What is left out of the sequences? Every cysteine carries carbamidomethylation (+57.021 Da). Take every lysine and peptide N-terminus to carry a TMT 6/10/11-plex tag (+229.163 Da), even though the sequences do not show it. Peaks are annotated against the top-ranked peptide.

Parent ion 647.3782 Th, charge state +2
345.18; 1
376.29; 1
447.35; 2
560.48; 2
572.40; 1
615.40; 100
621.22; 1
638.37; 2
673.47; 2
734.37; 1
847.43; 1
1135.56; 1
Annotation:
mz,ion
376.29,y1 +K
447.35,y2 +A
560.48,y3 +I
345.18,b1 +D
734.37,b4 +M[Oxidation]EI
847.43,b5 +I
Suggested sequence: DM[Oxidation]EIIAK
Chance of being right: 0.90
Other possibilities: -
Modifications: oxidation on M2
Molecular formula: C51[13C]8H102N10[15N]2O17S
Monoisotopic mass: 1292.7416 Da
Precursor error: +0.2 ppm
Intensity explained: 8%
Cleavages seen: 4 of 6
Protein match: Ubiquitin carboxyl-terminal hydrolase 22 (USP22, Q9UPT9)
Residues: 123-129
Observed mass: 1292.742 Da

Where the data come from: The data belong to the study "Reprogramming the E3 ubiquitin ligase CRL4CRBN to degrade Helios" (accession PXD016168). The sample under study is from Homo sapiens. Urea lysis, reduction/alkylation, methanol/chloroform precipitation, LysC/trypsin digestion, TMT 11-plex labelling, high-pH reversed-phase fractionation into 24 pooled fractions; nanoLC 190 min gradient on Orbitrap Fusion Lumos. Conditions of this sample: run type: fraction series; strain: Jurkat; material: cells; health: T-cell acute lymphoblastic leukemia cell line; time: 4 hours; tmt channels: vehicle (DMSO) x3, ALV1 1 µM, ALV2 1 µM; fraction: 4. Protein digestion was performed with trypsin. How were the spectra acquired? On Orbitrap Fusion Lumos, using CID. Low-resolution MS/MS; allow 0.5 m/z on fragment masses.